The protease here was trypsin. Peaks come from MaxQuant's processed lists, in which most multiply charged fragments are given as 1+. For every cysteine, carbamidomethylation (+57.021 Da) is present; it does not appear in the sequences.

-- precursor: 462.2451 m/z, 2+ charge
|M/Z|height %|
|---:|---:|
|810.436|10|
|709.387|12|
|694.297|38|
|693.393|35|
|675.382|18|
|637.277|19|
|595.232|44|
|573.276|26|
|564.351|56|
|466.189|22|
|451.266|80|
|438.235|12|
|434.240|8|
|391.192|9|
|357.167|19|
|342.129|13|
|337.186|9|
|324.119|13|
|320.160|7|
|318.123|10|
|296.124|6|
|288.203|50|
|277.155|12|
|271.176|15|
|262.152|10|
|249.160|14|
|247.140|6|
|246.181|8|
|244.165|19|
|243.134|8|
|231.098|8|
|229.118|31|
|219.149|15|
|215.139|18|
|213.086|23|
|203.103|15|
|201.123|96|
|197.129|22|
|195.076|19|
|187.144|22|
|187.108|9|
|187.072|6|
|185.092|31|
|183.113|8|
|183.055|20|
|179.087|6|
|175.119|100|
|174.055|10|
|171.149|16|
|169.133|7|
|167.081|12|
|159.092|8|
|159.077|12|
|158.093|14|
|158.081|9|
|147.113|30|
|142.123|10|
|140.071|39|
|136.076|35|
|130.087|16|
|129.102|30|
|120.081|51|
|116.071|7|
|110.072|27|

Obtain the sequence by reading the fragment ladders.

The precursor at m/z 462.2451, charge 2+, has a neutral mass of 922.476 Da.

y ions in order from the C-terminus, measured from water plus a proton (19.018):
y1 175.119: +156.101 = R
y2 288.203: +113.084 = L/I
y3 451.266: +163.063 = Y
y4 564.351: +113.085 = L/I
y5 693.393: +129.042 = E
From the last y ion up to MH+: 230.09 = perhaps E + T, or M + V (order unknown)

These singly charged ions give only part of the sequence: (230.09 Da)ELYLR. L = Leu or Ile.

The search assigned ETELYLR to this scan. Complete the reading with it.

ET weighs 230.090, for the gap of 230.09.
Whole peptide: calculated 922.476 Da, measured 922.476.

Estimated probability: 99%
Marked peaks:
| m/z | ion |
|---|---|
| 136.076 | imm(Y) |
| 158.093 | y1-NH3 |
| 175.119 | y1 |
| 203.103 | a2 |
| 213.086 | b2-H2O |
| 231.098 | b2 |
| 271.176 | y2-NH3 |
| 288.203 | y2 |
| 342.129 | b3-H2O |
| 434.240 | y3-NH3 |
| 451.266 | y3 |
| 564.351 | y4 |
| 675.382 | y5-H2O |
| 693.393 | y5 |